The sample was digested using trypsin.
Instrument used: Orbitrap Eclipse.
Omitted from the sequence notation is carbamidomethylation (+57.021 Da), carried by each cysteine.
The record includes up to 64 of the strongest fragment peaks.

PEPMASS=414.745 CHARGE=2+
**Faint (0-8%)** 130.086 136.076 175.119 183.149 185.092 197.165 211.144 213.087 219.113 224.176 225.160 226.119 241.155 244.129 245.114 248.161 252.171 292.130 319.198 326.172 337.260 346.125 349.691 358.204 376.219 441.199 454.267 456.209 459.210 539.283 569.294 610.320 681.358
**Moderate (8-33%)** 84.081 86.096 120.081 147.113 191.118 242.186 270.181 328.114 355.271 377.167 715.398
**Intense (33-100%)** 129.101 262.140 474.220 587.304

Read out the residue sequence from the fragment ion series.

Precursor m/z 414.745, charge 2+, neutral mass 827.475 Da.

We read the y series from the C-terminus, starting from water plus a proton (19.018):
y1 147.113: +128.095 = K
y2 262.140: +115.027 = D
y3 377.167: +115.027 = D
y4 474.220: +97.053 = P
y5 587.304: +113.084 = L/I
y6 715.398: +128.094 = K
Mass difference, last y ion to MH+: 113.08 = L/I

b series | from N-terminus | start H+ (1.007):
b2 242.186: +241.179 = possibly K + L/I (order not shown)
b3 355.271: +113.085 = L/I

The match is the peptide IKIPDDK. Its calculated mass is 827.475 Da. The mass differences alone cannot distinguish L from I.

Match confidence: confident, 99%
Fragment ions: y1-H2O = 129.101, y4 = 474.220, y2 = 262.140, y5 = 587.304, imm L/I = 86.096, imm K-NH3 = 84.081, b2 = 242.186, b3 = 355.271, internal PDD = 328.114, y6 = 715.398, y3 = 377.167, y1 = 147.113, y4-H2O = 456.209, y5-H2O = 569.294, y1-NH3 = 130.086, y6²⁺ = 358.204, internal IPDD = 441.199, internal PD = 213.087, b3-H2O = 337.260, internal IPD = 326.172, b2-NH3 = 225.160, y2-H2O = 244.129, y2-NH3 = 245.114, internal KIPD = 454.267, b2-H2O = 224.176, internal IP-CO = 183.149, y6-NH3²⁺ = 349.691, internal IP = 211.144, internal PD-CO = 185.092
Probably mixed in: FAAYGATK (2+), giving b2 = 219.113, y2 = 248.161, y3 = 319.198, y4 = 376.219, y5 = 539.283, y6 = 610.320, y7 = 681.358